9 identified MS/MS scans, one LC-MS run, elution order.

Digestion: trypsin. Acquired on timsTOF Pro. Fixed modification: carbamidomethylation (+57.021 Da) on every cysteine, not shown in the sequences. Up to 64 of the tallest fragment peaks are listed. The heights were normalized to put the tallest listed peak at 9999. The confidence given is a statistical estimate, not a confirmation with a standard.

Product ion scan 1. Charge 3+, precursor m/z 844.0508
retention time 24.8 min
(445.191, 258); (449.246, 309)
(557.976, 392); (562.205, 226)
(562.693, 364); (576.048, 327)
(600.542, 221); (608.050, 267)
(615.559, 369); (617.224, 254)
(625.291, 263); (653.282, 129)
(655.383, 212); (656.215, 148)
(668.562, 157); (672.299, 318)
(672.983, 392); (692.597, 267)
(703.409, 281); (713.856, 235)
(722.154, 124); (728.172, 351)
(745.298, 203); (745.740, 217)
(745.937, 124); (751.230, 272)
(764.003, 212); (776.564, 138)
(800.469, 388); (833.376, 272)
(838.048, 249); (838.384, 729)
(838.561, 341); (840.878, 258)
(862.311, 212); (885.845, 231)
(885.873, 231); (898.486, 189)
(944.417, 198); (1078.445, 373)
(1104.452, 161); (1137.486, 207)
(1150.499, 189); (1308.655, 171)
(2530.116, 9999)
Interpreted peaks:
445.191 → b4
449.246 → y8^2
625.291 → a6
653.282 → b6
703.409 → y6
713.856 → y13^2
838.048 → parent-H2O^3
838.384 → parent-NH3^3
885.873 → b15^2
944.417 → b8
1078.445 → b19^2
1104.452 → b9
Top hit: LEDSAHYQCEASNQHGSQLVTR
Reliability: 90%
Modified residues: only the fixed ones
Formula: C103H160N34O39S
Mass error: +0.1 ppm
Matched intensity: 16%
Measured neutral mass: 2529.131 Da

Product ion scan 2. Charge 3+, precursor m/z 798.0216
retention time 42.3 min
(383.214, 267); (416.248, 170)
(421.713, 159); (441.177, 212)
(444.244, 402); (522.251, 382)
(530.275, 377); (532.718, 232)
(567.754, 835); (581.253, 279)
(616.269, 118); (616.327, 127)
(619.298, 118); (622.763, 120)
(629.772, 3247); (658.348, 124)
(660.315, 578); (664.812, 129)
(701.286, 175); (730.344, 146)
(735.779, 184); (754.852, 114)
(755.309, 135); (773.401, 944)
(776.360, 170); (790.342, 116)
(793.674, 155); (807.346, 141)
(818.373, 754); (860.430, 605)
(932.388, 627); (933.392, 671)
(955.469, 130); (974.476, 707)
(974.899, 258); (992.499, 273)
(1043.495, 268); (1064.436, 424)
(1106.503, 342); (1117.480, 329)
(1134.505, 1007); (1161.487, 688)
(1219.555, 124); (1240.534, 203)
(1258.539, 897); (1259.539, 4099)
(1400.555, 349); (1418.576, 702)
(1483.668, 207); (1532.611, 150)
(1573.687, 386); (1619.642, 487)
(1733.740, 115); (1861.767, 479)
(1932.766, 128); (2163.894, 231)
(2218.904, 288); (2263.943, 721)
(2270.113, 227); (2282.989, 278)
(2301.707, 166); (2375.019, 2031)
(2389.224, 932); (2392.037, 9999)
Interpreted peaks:
383.214 → y3
416.248 → a4
421.713 → b8-H2O^2
441.177 → int(PPMD)
444.244 → b4
530.275 → y4
532.718 → y8^2
567.754 → b10^2
581.253 → y9^2
629.772 → y10^2
658.348 → y5
660.315 → b6
664.812 → b12^2
701.286 → y11-NH3^2
773.401 → b7
818.373 → y6
860.430 → b8
933.392 → y7
974.476 → b9
974.899 → y16^2
1064.436 → y8
1106.503 → a10
1117.480 → b10-NH3
1134.505 → b10
1161.487 → y9
1240.534 → y10-H2O
1258.539 → y10
1400.555 → y11-H2O
1418.576 → y11
1532.611 → y12
1619.642 → y13
1861.767 → y15
2263.943 → y19
2392.037 → parent
Top hit: KTDVSELSNCPPMDCQFAHR
Reliability: 99%
Modified residues: only the fixed ones
Formula: C98H154N30O34S3
Mass error: +1.0 ppm
Matched intensity: 69%
Protein: Fetuin-B-like (si:ch211-284e20.8, A0A8C9YA44)
Measured neutral mass: 2391.043 Da

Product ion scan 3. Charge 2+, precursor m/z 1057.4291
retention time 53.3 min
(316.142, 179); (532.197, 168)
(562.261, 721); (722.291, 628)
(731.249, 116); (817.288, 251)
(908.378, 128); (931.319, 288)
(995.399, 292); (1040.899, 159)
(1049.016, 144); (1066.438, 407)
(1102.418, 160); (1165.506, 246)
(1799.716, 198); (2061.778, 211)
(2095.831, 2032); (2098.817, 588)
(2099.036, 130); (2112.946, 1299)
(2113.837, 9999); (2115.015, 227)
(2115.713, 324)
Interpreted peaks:
532.197 → b4
562.261 → y5
722.291 → y6
817.288 → b7-NH3
908.378 → y7
931.319 → b8-H2O
995.399 → y8
1066.438 → y9
1102.418 → b10-NH3
1165.506 → y10
1799.716 → y16
2113.837 → parent
Top hit: QWGCTNSDVASWCPASCK
Reliability: 90%
Modified residues: only the fixed ones
Formula: C87H128N26O30S3
Mass error: -0.7 ppm
Matched intensity: 71%
Protein: Cysteine-rich venom protein-like (LOC116066463, A0A8C9WVQ1)
Measured neutral mass: 2112.844 Da

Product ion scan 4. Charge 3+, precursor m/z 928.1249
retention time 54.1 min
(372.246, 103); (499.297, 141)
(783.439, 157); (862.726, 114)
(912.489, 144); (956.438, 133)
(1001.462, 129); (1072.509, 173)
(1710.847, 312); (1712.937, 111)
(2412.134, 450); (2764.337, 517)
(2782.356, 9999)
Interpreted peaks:
499.297 → y4
783.439 → y7
912.489 → y8
956.438 → b8
1072.509 → y9
1710.847 → b15
2412.134 → b21
2782.356 → parent
Top hit: VMTDHVLCKPVTETVCENGLQPVR
Reliability: 90%
Modified residues: only the fixed ones
Formula: C117H196N34O38S3
Mass error: -3.0 ppm
Matched intensity: 92%
Protein: Uncharacterized protein (A0A8C9X6V0)
Measured neutral mass: 2781.353 Da

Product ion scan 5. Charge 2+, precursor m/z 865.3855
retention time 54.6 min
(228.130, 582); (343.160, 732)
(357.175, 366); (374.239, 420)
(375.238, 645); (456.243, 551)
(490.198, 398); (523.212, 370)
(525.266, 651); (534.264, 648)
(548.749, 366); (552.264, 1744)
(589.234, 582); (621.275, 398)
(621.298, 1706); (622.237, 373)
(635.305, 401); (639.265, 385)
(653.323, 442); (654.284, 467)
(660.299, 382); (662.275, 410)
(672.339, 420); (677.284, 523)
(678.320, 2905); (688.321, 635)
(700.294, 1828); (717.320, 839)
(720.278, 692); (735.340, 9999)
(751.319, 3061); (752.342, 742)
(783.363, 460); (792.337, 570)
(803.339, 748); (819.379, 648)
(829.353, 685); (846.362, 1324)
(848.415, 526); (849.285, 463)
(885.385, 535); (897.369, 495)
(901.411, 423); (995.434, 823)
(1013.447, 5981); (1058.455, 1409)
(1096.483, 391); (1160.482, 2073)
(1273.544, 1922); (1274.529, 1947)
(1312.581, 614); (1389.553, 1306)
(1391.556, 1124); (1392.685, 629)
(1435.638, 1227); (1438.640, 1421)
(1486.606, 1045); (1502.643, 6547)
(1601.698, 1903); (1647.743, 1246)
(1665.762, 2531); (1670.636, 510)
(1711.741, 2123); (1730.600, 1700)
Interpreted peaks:
228.130 → b3
343.160 → int(LDN)
374.239 → y3
456.243 → b5
534.264 → y4
621.298 → y5
653.323 → b7-CH4SO
678.320 → y6
700.294 → b7-NH3
717.320 → b7
735.340 → y7
995.434 → b9
1013.447 → y9
1096.483 → y10-CH4SO
1160.482 → y10
1274.529 → y11
1389.553 → y12
1438.640 → y13-CH4SO
1502.643 → y13
1601.698 → y14
Top hit: GAVLDNM[Oxidation]FMGGSCNIK
Reliability: 99%
Modified residues: oxidation on M7
Formula: C71H116N20O24S3
Mass error: -4.0 ppm
Matched intensity: 54%
Protein: Complement component 6, duplicate 2 (LOC116034818, A0A8D0DE00)
Measured neutral mass: 1728.756 Da

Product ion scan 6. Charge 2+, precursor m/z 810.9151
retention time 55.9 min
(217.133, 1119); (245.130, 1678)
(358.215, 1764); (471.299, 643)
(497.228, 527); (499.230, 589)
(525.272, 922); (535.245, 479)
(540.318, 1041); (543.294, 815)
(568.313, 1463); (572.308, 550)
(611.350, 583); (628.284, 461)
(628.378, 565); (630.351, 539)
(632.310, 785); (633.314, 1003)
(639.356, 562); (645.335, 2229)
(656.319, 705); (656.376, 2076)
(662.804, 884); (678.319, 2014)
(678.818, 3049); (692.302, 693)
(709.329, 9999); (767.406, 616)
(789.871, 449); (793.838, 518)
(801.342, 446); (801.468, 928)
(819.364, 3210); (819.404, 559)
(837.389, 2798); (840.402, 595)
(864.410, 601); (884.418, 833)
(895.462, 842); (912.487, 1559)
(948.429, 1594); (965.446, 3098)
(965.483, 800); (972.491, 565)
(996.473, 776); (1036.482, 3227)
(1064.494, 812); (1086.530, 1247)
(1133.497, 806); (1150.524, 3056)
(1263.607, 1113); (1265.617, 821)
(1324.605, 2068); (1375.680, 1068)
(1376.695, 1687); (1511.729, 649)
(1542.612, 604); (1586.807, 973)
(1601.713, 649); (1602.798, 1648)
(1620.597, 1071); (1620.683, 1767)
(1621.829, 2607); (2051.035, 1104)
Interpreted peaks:
217.133 → a2
245.130 → b2
358.215 → b3
471.299 → b4
568.313 → b5-NH3
628.378 → a6
632.310 → y11^2
639.356 → b6-NH3
645.335 → y6-CH4SO
656.376 → b6
692.302 → y6-NH3
709.329 → y6
767.406 → b7-NH3
837.389 → y7
895.462 → b8-NH3
912.487 → b8
948.429 → y8-NH3
965.446 → y8
972.491 → y9-CH4SO
1036.482 → y9
1086.530 → y10-CH4SO
1133.497 → y10-NH3
1150.524 → y10
1263.607 → y11
1376.695 → y12
Top hit: IMILNAQQPNGM[Oxidation]FK
Reliability: 99%
Modified residues: oxidation on M12
Formula: C71H117N19O20S2
Mass error: -0.4 ppm
Matched intensity: 54%
Protein: Complement C3-like (LOC116042833, A0A8C9X1I5)
Measured neutral mass: 1619.816 Da

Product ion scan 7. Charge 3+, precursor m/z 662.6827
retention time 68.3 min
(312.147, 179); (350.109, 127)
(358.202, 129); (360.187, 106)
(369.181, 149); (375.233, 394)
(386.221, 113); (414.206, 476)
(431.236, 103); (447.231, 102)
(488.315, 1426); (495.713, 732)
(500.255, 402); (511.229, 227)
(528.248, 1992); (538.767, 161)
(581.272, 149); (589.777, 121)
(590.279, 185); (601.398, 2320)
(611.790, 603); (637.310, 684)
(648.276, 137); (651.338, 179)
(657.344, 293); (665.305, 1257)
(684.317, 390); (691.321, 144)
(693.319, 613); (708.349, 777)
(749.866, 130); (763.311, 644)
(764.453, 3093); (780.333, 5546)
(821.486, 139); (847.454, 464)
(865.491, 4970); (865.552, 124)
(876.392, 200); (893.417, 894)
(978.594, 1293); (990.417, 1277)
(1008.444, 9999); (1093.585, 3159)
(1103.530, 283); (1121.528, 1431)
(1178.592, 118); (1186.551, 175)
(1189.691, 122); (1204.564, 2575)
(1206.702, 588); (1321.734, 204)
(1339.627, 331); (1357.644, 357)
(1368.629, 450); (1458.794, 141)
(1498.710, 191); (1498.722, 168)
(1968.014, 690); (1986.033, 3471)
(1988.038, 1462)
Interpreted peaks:
358.202 → y3-NH3
375.233 → y3
414.206 → b3
488.315 → y4
500.255 → a4
511.229 → b4-NH3
528.248 → b4
601.398 → y5
611.790 → b10^2
637.310 → a5
648.276 → b5-NH3
665.305 → b5
684.317 → b11-H2O^2
693.319 → b11^2
749.866 → b12^2
763.311 → b6-NH3
764.453 → y6
780.333 → b6
876.392 → b7-NH3
893.417 → b7
978.594 → y8
1008.444 → b8
1121.528 → b9
1204.564 → b10-H2O
1206.702 → y10
1321.734 → y11
1458.794 → y12
1498.722 → b12
1986.033 → parent
Top hit: RQENHDIDITYLILSR
Reliability: 99%
Modified residues: none
Formula: C86H140N26O28
Mass error: -3.4 ppm
Matched intensity: 70%
Measured neutral mass: 1985.026 Da

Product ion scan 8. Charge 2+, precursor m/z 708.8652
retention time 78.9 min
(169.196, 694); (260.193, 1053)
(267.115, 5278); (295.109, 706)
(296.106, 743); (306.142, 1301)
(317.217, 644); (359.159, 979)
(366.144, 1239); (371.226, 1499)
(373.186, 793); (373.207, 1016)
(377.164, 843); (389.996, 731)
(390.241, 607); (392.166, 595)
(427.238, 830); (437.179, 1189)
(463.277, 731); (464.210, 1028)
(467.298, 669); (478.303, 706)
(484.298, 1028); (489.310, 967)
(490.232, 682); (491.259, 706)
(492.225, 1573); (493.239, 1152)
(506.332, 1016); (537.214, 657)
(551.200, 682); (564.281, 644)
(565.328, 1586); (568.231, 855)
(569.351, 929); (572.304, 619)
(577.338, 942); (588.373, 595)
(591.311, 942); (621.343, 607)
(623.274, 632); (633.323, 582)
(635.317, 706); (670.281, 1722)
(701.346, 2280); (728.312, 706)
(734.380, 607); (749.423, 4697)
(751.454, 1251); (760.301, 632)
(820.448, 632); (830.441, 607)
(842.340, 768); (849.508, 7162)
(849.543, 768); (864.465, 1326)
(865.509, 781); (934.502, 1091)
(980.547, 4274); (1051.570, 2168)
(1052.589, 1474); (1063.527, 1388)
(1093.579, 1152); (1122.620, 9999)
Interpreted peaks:
260.193 → y2
267.115 → a2
295.109 → b2
366.144 → b3
371.226 → y3-H2O
373.186 → int(AAMV)
437.179 → b4
568.231 → b5
569.351 → y5-H2O
849.508 → y7
980.547 → y8
1051.570 → y9
1122.620 → y10
Top hit: YMAAMVYVVELK
Reliability: 90%
Modified residues: none
Formula: C66H105N13O17S2
Mass error: -2.4 ppm
Matched intensity: 42%
Protein: Serpin peptidase inhibitor, clade G (C1 inhibitor), member 1 (serping1, A0A8C9Z060)
Measured neutral mass: 1415.716 Da

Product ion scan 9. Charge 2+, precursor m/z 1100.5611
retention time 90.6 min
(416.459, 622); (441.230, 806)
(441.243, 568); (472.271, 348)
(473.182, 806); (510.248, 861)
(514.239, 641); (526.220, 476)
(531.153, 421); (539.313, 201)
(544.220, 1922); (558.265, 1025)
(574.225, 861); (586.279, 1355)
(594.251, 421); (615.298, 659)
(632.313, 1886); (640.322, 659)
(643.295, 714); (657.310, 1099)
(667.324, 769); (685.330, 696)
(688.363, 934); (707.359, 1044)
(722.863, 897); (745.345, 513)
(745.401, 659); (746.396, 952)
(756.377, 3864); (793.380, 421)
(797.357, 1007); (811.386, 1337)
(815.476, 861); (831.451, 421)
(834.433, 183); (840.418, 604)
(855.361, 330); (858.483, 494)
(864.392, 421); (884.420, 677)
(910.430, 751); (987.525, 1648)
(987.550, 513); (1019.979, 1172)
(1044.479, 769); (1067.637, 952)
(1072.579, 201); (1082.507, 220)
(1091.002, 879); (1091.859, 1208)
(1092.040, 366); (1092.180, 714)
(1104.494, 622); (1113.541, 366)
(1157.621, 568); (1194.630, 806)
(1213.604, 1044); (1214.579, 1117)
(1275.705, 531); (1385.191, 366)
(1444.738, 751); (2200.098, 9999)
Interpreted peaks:
473.182 → b4
514.239 → y4-NH3
586.279 → b5
615.298 → y5-NH3
632.313 → y5
657.310 → b6
722.863 → y13^2
745.401 → y6
756.377 → b7
858.483 → y7
987.525 → y8
1082.507 → b11-H2O
1092.040 → parent-NH3^2
1157.621 → y10
1213.604 → b12
1444.738 → y13
2200.098 → parent
Top hit: IEDDIAVTADGIELLTCVPR
Reliability: 90%
Modified residues: only the fixed ones
Formula: C94H158N24O34S
Mass error: -0.8 ppm
Matched intensity: 46%
Protein: Xaa-Pro dipeptidase (pepd, A0A8C9Z8P0)
Measured neutral mass: 2199.108 Da